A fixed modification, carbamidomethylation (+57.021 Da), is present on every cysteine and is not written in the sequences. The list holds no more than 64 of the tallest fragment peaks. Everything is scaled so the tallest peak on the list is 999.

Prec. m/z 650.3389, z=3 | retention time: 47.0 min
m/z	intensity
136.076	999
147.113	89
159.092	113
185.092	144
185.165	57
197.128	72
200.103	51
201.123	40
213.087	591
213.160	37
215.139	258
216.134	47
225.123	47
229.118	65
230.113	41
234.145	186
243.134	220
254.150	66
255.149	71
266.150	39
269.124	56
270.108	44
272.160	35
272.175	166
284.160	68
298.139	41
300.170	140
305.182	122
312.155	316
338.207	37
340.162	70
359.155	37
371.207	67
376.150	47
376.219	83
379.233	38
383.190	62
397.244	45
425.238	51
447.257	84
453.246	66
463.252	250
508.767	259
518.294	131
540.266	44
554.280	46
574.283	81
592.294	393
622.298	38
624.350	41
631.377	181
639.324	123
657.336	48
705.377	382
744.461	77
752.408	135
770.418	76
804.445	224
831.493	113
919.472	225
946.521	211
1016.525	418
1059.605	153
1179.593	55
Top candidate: WLAQGTIYPDVIESAASK
Confidence: 0.99
Modified residues: none | Molecular formula: C89H137N21O28 | Monoisotopic mass: 1947.9942 Da | Precursor error: +0.3 ppm | Matched intensity: 79% | Bond coverage: 14 of 17 | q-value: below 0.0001 | Protein: GMP synthase [glutamine-hydrolyzing] (guaA, B6EGZ6) | Protein positions: 323-340 | Organism: Aliivibrio salmonicida | Neutral mass: 1947.995 Da
Labelled peaks: y_1 (147.113), y_2 (234.145), y_3 (305.182), y_4 (376.219), y_5 (463.252), y_6 (592.294), y_7 (705.377), y_8 (804.445), y_9 (919.472), y_10 (1016.525), y_10++ (508.767), y_11 (1179.593), b_2 (300.170), b_3 (371.207), b_6 (657.336), b_7 (770.418), y_2-H2O (216.134), y_6-H2O (574.283), b_6-H2O (639.324), b_7-H2O (752.408), a_2 (272.175), internal PD-CO (185.092), internal VI-CO (185.165), internal TI-H2O (197.128), internal AQ (200.103), internal PD (213.087), internal VI (213.160), internal TI (215.139), internal IE-H2O (225.123), internal SAA (230.113), internal IE (243.134), internal GTI-H2O (254.150), internal GTI (272.160), internal PDV (312.155), internal ESAA (359.155), internal YPD (376.150), internal PDVI (425.238), internal PDVIE (554.280), immonium Y (136.076), immonium W (159.092)

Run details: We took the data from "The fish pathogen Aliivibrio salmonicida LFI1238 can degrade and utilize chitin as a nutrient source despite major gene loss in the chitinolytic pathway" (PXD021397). Species: Aliivibrio salmonicida LFI1238. Sample details: strain: LFI1238; medium: minimal medium with 1% beta-chitin as sole carbon source; time: mid-exponential phase. Peptides were generated by digestion with trypsin. Instrument: Q Exactive, HCD.